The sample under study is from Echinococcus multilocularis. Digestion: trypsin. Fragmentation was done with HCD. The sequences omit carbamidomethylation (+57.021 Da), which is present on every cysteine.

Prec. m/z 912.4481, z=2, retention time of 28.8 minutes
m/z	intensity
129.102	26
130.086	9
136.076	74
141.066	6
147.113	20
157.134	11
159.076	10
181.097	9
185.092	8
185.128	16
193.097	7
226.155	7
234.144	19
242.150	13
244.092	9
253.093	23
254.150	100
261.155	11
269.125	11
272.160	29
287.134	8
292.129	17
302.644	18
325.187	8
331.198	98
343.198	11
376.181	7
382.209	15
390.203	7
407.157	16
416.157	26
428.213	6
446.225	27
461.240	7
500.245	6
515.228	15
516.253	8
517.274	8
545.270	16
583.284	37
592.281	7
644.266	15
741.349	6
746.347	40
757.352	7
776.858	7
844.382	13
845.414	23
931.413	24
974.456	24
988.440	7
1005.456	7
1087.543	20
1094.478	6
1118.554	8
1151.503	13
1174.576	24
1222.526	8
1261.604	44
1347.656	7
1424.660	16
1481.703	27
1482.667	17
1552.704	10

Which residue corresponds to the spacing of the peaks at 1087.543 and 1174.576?
That is a gap of 87.033, so it matches serine (S) (residue mass 87.032).

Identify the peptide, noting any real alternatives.
GTLAGYSSLEVYHDPSK
Confidence in the match: very high

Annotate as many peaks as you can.
129.102	y1-H2O
130.086	y1-NH3
136.076	Y immonium
141.066	b2-H2O
147.113	y1
157.134	LA-CO internal
159.076	b2
185.092	PS internal
185.128	LA internal
234.144	y2
242.150	LAG internal
253.093	HD internal
254.150	b3-H2O
272.160	b3
292.129	AGY internal
325.187	b4-H2O
331.198	y3
343.198	b4
382.209	b5-H2O
416.157	YHD internal
428.213	y4-H2O
446.225	y4
515.228	VYHD internal
545.270	b6-H2O
583.284	y5
741.349	y13++
746.347	y6
845.414	y7
974.456	y8
1087.543	y9
1174.576	y10
1261.604	y11
1424.660	y12
1481.703	y13

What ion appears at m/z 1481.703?
m/z 1481.703 represents y13, namely the last 13 residues (GYSSLEVYHDPSK), charge 1+.